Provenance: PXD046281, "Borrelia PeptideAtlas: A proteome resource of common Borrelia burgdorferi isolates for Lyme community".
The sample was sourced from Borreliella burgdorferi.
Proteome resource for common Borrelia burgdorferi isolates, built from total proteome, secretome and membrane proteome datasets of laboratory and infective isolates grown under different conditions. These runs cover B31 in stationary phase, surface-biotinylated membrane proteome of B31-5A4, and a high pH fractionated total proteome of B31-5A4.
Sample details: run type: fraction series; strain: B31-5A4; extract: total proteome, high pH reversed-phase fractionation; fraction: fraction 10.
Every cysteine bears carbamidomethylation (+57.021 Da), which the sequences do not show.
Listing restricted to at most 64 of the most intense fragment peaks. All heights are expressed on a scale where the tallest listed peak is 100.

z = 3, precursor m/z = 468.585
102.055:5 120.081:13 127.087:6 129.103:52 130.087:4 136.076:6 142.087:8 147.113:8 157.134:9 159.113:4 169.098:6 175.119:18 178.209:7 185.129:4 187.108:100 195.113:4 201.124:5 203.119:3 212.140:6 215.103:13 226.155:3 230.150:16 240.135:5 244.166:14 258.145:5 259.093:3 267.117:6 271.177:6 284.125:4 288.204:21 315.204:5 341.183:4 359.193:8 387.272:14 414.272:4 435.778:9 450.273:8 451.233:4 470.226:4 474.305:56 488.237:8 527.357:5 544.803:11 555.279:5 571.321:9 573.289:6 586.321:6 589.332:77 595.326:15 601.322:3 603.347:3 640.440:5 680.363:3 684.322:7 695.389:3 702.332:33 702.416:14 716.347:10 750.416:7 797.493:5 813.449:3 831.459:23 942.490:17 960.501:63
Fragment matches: y1 = 175.119; y2 = 288.204; y3 = 387.272; y4 = 474.305; y5 = 589.332; y6 = 702.416; y7 = 831.459; y8 = 960.501; y9++ = 544.803; y10++ = 595.326; b2 = 215.103; b5 = 573.289; b6 = 702.332; y2-NH3 = 271.177; y5-H2O = 571.321; y7-H2O = 813.449; y8-H2O = 942.490; y10-H2O++ = 586.321; b5-H2O = 555.279; b6-H2O = 684.322; a2 = 187.108; internal VT = 201.124; internal TK-H2O = 212.140; internal TK = 230.150; internal KE-H2O = 240.135; internal KE = 258.145; internal EE = 259.093; internal TKE-H2O = 341.183; internal TKE = 359.193; internal TKEE = 488.237; imm. E = 102.055
Shortlist:
1. DVTKEEIN[Deamidated]SVLR	confident
Modified residues: deamidation on N8 | Matched intensity: 71% | Bond coverage: 10 of 11 | Precursor neutral mass: 1402.733 Da